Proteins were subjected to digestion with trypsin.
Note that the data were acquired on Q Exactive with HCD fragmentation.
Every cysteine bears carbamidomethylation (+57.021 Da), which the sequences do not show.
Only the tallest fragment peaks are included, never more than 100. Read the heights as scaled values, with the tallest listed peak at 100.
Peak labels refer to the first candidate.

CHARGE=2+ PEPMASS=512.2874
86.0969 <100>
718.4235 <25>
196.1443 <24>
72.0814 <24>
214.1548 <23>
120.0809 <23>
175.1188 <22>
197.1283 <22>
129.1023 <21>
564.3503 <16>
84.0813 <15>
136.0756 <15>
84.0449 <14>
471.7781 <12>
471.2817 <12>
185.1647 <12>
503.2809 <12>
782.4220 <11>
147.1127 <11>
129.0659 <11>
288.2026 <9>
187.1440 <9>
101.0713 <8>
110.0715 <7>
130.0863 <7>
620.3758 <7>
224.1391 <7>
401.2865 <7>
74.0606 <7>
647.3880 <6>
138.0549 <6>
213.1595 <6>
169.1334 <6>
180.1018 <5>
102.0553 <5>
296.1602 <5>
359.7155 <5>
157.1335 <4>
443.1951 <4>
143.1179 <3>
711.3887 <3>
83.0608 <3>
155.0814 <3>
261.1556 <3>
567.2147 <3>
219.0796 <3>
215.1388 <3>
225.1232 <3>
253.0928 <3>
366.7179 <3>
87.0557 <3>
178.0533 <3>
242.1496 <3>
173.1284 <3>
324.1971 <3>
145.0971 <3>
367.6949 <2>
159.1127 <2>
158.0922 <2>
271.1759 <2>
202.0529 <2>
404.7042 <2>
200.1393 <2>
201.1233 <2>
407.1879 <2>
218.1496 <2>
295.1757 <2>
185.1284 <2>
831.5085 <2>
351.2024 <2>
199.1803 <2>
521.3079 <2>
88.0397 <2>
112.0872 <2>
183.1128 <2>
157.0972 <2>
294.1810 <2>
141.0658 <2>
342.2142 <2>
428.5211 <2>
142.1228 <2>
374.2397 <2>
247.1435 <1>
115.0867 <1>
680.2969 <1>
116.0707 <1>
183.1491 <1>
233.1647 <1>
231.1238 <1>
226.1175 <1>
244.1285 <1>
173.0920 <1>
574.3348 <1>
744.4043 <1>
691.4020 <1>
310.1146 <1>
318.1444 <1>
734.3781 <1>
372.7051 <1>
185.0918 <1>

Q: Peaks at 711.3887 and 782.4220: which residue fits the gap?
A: The peaks are 71.0333 apart, matching alanine (A) with residue mass 71.0371.

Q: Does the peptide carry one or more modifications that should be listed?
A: Yes, this peptide has oxidation on M4.

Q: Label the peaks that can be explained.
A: 175.1188 [y1 +R], 288.2026 [y2 +I], 401.2865 [y3 +L], 564.3503 [y4 +Y], 711.3887 [y5 +M[+15.9949]], 782.4220 [y6 +A], 242.1496 [b2 +QI], 158.0922 [y1-NH3], 271.1759 [y2-NH3], 647.3880 [y5-CH4SO], 718.4235 [y6-CH4SO], 831.5085 [y7-CH4SO], 224.1391 [b2-H2O], 225.1232 [b2-NH3], 295.1757 [b3-H2O], 296.1602 [b3-NH3], 443.1951 [b4-NH3], 101.0713 [a1], 214.1548 [a2], 503.2809 [prec-H2O²⁺], 84.0449 [imm. Q-NH3], 86.0969 [imm. L/I], 112.0872 [imm. R-NH3], 136.0756 [imm. Y]

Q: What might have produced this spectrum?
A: QIAM[+15.9949]YLIR
Match confidence: confident, 99%